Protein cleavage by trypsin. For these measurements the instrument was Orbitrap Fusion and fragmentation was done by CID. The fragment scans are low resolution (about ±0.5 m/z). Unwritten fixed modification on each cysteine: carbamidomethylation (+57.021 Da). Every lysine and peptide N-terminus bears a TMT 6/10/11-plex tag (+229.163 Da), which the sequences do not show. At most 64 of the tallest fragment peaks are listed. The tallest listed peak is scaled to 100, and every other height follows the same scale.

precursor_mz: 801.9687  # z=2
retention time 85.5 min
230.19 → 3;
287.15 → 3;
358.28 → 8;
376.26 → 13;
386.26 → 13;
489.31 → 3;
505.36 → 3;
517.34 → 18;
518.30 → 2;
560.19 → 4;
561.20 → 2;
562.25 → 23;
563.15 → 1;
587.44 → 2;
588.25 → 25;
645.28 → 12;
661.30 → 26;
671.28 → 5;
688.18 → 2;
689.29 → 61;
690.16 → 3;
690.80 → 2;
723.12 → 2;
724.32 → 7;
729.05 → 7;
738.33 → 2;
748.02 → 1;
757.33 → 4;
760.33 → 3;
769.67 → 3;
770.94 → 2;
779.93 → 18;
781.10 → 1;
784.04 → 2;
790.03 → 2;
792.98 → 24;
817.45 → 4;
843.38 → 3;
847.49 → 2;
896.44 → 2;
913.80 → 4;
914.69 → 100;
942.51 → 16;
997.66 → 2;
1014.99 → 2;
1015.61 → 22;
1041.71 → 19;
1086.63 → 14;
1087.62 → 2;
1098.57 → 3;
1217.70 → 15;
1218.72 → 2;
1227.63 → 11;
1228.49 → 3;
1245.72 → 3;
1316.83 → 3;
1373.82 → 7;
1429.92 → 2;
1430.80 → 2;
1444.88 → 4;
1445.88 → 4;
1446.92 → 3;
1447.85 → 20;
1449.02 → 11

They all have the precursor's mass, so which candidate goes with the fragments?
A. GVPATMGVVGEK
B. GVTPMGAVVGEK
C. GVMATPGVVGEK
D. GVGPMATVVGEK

Candidate C, GVMATPGVVGEK. Matched b and y ions per candidate: 16 for A, 14 for B, 21 for C and 15 for D.

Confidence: confident, 99%
What each peak is: 287.15 -> b(1) | 358.28 -> a(2) or y(1)-H2O | 376.26 -> y(1) | 386.26 -> b(2) | 489.31 -> a(3) | 505.36 -> y(2) | 517.34 -> b(3) | 518.30 -> b(3) isotope | 560.19 -> a(4) | 562.25 -> y(3) | 563.15 -> y(3) isotope | 588.25 -> b(4) | 661.30 -> y(4) | 671.28 -> b(5)-H2O | 689.29 -> b(5) | 690.16 -> b(5) isotope | 760.33 -> y(5) | 792.98 -> precursor-H2O++ | 817.45 -> y(6) | 843.38 -> b(7) | 914.69 -> y(7) | 942.51 -> b(8) | 997.66 -> y(8)-H2O | 1015.61 -> y(8) | 1041.71 -> b(9) | 1086.63 -> y(9) | 1087.62 -> y(9) isotope | 1098.57 -> b(10) | 1217.70 -> y(10) | 1218.72 -> y(10) isotope | 1227.63 -> b(11) | 1228.49 -> b(11) isotope | 1316.83 -> y(11)